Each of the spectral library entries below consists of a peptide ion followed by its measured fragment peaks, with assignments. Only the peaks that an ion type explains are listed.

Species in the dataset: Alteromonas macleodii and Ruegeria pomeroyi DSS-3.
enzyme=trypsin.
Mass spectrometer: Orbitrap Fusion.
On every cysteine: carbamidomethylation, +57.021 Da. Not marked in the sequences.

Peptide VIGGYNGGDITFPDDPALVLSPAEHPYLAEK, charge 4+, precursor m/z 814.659
- 169.097:42 int PA
- 185.092:13 int SP
- 185.130:7 int AL
- 185.165:63 a_2+
- 201.123:8 int LS
- 213.087:23 int PD
- 213.159:37 b_2+
- 256.128:10 int SPA
- 258.144:8 y_2-H2O+
- 261.123:6 int PY
- 276.156:7 y_2+
- 278.113:8 int YN
- 282.181:54 int PAL
- 284.124:16 int DPA
- 284.196:6 int ALV
- 298.141:10 int PAE
- 328.113:100 int PDD
- 344.120:11 int NGGD
- 347.192:15 y_3+
- 381.249:31 int PALV
- 397.207:9 int DPAL
- 399.151:7 int DDPA
- 425.168:6 int PDDP
- 435.197:8 int PAEH
- 445.248:6 int PYLA
- 460.280:7 y_4+
- 475.181:14 int FPDD
- 494.334:9 int PALVL
- 496.203:31 int PDDPA
- 577.795:39 y_10++
- 604.307:8 b_6+
- 609.285:39 int PDDPAL
- 621.311:24 y_11++
- 623.336:7 y_5+
- 677.854:12 y_12++
- 688.018:11 y_19+++
- 688.356:19 y_19+++ isotope
- 720.391:64 y_6+
- 727.391:11 y_13++
- 783.935:6 y_14++
- 784.434:8 y_14++ isotope
- 833.376:30 b_9+
- 857.452:19 y_7+
- 867.975:23 y_16++
- 946.461:9 b_10+
- 1029.500:26 b_11-H2O+
- 1031.520:26 y_19++
- 1047.507:8 b_11+
- 1057.536:9 y_9+
- 1154.582:74 y_10+
- 1241.615:56 y_11+
- 1354.700:54 y_12+
- 1453.768:26 y_13+
- 1454.769:26 y_13+ isotope
- 1734.948:6 y_16+
Confidence: 0.99

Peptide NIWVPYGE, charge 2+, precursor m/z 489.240
- 159.091:90 imm. W
- 187.071:34 y_2-H2O+
- 200.139:100 a_2+
- 205.082:62 y_2+
- 228.134:68 b_2+
- 318.144:15 int PYG
- 368.144:16 y_3+
- 397.182:3 b_3-NH3+
- 414.213:74 b_3+
- 447.189:4 y_4-H2O+
- 465.198:51 y_4+
- 513.278:18 b_4+
- 564.263:4 y_5+
- 610.340:7 b_5+
Confidence: 0.99

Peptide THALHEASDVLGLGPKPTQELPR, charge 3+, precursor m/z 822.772
- 155.082:10 int GP
- 175.119:29 y_1+
- 211.119:10 a_2+
- 226.154:19 int PK
- 239.114:92 b_2+
- 255.145:11 y_2-NH3+
- 258.108:8 int QE
- 267.110:10 int HE
- 272.171:23 y_2+
- 283.177:11 int GPK
- 292.141:7 b_3-H2O+
- 310.151:100 b_3+
- 322.187:12 int HAL
- 385.254:17 y_3+
- 395.242:10 a_4+
- 423.233:29 b_4+
- 451.231:11 int ALHE
- 481.721:22 b_9++
- 531.254:13 b_10++
- 532.297:11 a_5+
- 533.305:11 y_9++
- 560.295:8 b_5+
- 561.816:18 y_10++
- 616.300:13 b_12++
- 618.359:7 y_11++
- 646.873:12 y_12++
- 647.370:14 y_12++ isotope
- 689.331:13 b_6+
- 703.415:12 y_13++
- 743.411:17 y_6+
- 752.950:13 y_14++
- 760.380:8 b_7+
- 789.096:17 y_22+++
- 805.416:18 b_16-NH3++
- 816.772:7 precursor-H2O+++
- 840.456:71 y_7+
- 845.449:11 y_16-NH3++
- 853.972:10 y_16++
- 889.495:27 y_17++
- 954.011:27 y_18++
- 962.420:15 b_9+
- 968.552:7 y_8+
- 1022.548:54 y_19++
- 1061.505:12 b_10+
- 1065.603:32 y_9+
- 1079.085:17 y_20++
- 1114.613:25 y_21++
- 1122.627:53 y_10+
- 1174.580:7 b_11+
- 1231.615:11 b_12+
- 1235.714:9 y_11+
- 1292.736:27 y_12+
- 1344.710:6 b_13+
- 1345.706:9 b_13+ isotope
- 1401.718:10 b_14+
- 1405.820:16 y_13+
- 1504.890:7 y_14+
Confidence: 0.99

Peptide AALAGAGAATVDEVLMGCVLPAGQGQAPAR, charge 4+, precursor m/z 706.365
- 155.081:3 int AT-H2O
- 169.097:8 int PA
- 173.092:5 int AT
- 173.128:3 int TV-CO
- 175.119:10 y_1+
- 183.149:4 int LP-CO
- 185.128:4 int AL
- 186.088:4 int GQ
- 200.103:4 int QA
- 201.123:3 int TV
- 211.144:6 int LP
- 218.059:12 int GC
- 226.118:16 int PAG
- 232.111:4 int CV-CO
- 245.077:10 int DE
- 256.165:14 b_3+
- 257.124:3 int AGQ
- 260.107:4 int CV
- 271.140:5 int AGAA
- 282.181:3 int LPA
- 302.150:4 int LMG
- 317.127:17 int GCV
- 326.181:5 y_3-NH3+
- 327.203:6 b_4+
- 339.202:3 int LPAG
- 343.209:11 y_3+
- 344.145:5 int VDE
- 349.099:8 int MGC
- 354.176:5 int PAGQ
- 414.246:9 y_4+
- 430.210:6 int GCVL
- 448.168:3 int MGCV
- 455.260:5 b_6+
- 470.240:5 int CVLP
- 476.751:26 y_10++
- 512.279:4 b_7+
- 542.304:5 y_5+
- 582.301:3 y_6-NH3+
- 583.319:9 b_8+
- 599.323:22 y_6+
- 654.354:5 b_9+
- 727.387:5 y_7+
- 737.399:4 b_10-H2O+
- 784.405:20 y_8+
- 836.465:6 b_11-H2O+
- 855.444:12 y_9+
- 935.466:6 y_10-NH3+
- 952.494:100 y_10+
- 969.503:5 b_12+
- 1065.579:11 y_11+
- 1080.525:4 b_13-H2O+
- 1098.542:12 b_13+
- 1164.641:4 y_12+
- 1179.601:4 b_14-H2O+
- 1197.613:6 b_14+
Confidence: 0.99

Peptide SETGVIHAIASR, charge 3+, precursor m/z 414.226
- 157.134:3 int AI-CO
- 158.092:8 y_1-NH3+
- 159.076:17 int TG
- 175.119:40 y_1+
- 181.109:8 int HA-CO
- 185.129:4 int AI
- 185.165:49 int VI-CO
- 189.087:83 a_2+
- 199.071:5 b_2-H2O+
- 209.103:20 int HA
- 213.159:17 int VI
- 217.082:39 b_2+
- 223.155:6 int IH-CO
- 240.134:6 int TGV-H2O
- 245.124:8 y_2-NH3+
- 251.150:16 int IH
- 258.145:42 int TGV
- 262.150:6 y_2+
- 316.161:7 y_3-NH3+
- 322.187:12 int IHA
- 327.688:64 y_6++
- 333.188:23 y_3+
- 342.201:4 y_10+++
- 384.229:18 y_7++
- 393.223:4 int HAIA
- 407.239:10 int GVIH
- 433.764:4 y_8++
- 446.272:42 y_4+
- 462.276:14 y_9++
- 499.299:9 y_5-H2O+
- 512.798:14 y_10++
- 517.309:100 y_5+
- 637.338:6 y_6-NH3+
- 654.368:81 y_6+
- 767.452:26 y_7+
Confidence: 0.99

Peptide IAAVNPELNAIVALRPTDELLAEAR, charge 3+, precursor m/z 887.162
- 157.133:8 a_2+
- 175.119:11 y_1+
- 185.128:33 b_2+
- 242.149:3 int AAV
- 246.156:13 y_2+
- 256.165:39 b_3+
- 285.156:5 int AVN
- 299.173:4 int LNA
- 327.240:10 a_4+
- 340.188:2 int PEL
- 341.146:2 int NPE
- 355.233:6 b_4+
- 356.193:5 int AAVN
- 441.282:3 a_5+
- 452.250:3 b_5-NH3+
- 454.226:3 int NPEL
- 469.277:3 b_5+
- 672.404:3 y_6+
- 692.376:2 y_12++
- 727.902:3 y_13++
- 777.435:5 y_14++
- 801.446:11 y_7+
- 833.975:4 y_15++
- 834.480:4 y_15++ isotope
- 869.498:5 y_16++
- 926.517:9 y_17++
- 983.059:10 y_18++
- 1047.583:6 y_19++
- 1096.107:68 y_20++
- 1096.607:100 y_20++ isotope
- 1114.569:5 y_10+
- 1144.615:4 y_21-NH3++
- 1145.115:7 y_21-NH3++ isotope
- 1153.128:33 y_21++
- 1153.629:52 y_21++ isotope
- 1202.665:5 y_22++
- 1203.164:11 y_22++ isotope
Confidence: 0.99